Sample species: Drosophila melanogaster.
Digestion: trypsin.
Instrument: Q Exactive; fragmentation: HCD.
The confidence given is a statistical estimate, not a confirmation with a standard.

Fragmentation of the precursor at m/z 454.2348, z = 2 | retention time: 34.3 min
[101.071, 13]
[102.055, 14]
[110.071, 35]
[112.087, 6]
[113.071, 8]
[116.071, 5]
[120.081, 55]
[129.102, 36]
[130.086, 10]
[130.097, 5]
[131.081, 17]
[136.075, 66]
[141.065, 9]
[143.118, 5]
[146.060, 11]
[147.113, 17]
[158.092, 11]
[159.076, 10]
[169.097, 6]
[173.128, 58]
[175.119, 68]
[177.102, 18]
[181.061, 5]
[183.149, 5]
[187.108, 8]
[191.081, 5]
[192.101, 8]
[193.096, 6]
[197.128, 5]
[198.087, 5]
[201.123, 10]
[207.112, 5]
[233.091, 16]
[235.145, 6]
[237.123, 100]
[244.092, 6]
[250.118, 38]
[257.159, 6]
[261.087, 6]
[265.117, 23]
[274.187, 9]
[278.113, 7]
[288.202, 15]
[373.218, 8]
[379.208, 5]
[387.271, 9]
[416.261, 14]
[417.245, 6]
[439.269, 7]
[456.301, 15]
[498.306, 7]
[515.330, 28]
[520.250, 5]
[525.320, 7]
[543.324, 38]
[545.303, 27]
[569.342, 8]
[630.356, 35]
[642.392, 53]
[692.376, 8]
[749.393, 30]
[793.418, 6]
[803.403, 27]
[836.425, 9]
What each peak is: 175.119 y1; 120.081 imm. F; 749.393 y6; 545.303 y4; 131.081 a2; 288.202 y2; 416.261 y3; 102.055 imm. E; 101.071 imm. Q; 158.092 y1-NH3; 159.076 b2; 836.425 y7; 141.065 b2-H2O; 692.376 y5; 112.087 imm. R-NH3; 198.087 b3-H2O
Peptide: ASGFEQLR
Match confidence: 0.99
PTMs: none | Formula: C39H62N12O13 | Calculated monoisotopic mass: 906.4559 Da | Share of listed intensity explained: 28% | Bonds covered: 7 of 7 | Source protein: GM14169p (Mad1, Q95S25) | Protein positions: 228-235 | Protein's organism: Drosophila melanogaster | Measured neutral mass: 906.455 Da | Residues the ladder does not order: none